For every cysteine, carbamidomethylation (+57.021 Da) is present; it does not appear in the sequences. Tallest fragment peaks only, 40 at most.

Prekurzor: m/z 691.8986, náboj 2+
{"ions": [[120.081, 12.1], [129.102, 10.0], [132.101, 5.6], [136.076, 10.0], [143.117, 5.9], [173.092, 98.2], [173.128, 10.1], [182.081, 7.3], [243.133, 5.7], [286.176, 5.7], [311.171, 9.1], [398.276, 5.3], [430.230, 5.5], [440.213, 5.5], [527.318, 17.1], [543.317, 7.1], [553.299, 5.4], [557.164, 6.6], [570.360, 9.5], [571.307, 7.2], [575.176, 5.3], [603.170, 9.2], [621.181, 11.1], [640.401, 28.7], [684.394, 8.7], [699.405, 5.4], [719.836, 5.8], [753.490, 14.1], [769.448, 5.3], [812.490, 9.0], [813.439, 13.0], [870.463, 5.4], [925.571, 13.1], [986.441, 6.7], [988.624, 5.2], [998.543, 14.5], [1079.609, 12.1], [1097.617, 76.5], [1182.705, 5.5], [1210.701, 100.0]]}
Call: GASLELLEGKVLPG (0.99)
Mods: none | Calculated monoisotopic mass: 1381.7817 Da | Precursor mass error: +0.7 ppm | Share of listed intensity explained: 70% | Cleavages seen: 8 of 13 | Protein: Phosphoglycerate kinase 1 (PGK1, P00558) | Protein positions: 397-410 | Observed mass: 1381.783 Da | Residues whose order the peaks leave open: G1-E5, P13-G14
Annotation: y2 at 173.092, internal-LE at 243.133, y3 at 286.176, b4-H2O at 311.171, internal-GKVL at 398.276, b5-H2O at 440.213, a6 at 543.317, b6-H2O at 553.299, y6 at 570.360, b6 at 571.307, b7 at 684.394, y7 at 699.405, y8 at 812.490, b8 at 813.439, b9 at 870.463, y9 at 925.571, b10 at 998.543, b11-H2O at 1079.609, b11 at 1097.617, a12 at 1182.705, b12 at 1210.701

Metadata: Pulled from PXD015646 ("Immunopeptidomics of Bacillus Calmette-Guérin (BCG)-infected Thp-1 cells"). The sample: organism: Homo sapiens infected with Mycobacterium bovis BCG; strain: THP-1; material: macrophage-like cells (PMA-differentiated); treatment: infection with BCG-GFP; extract: HLA class I-bound peptides (W6/32 immunoprecipitation); fraction: pooled odd HPLC fractions. The peptides were measured without protease digestion. The instrument was Orbitrap Fusion Lumos.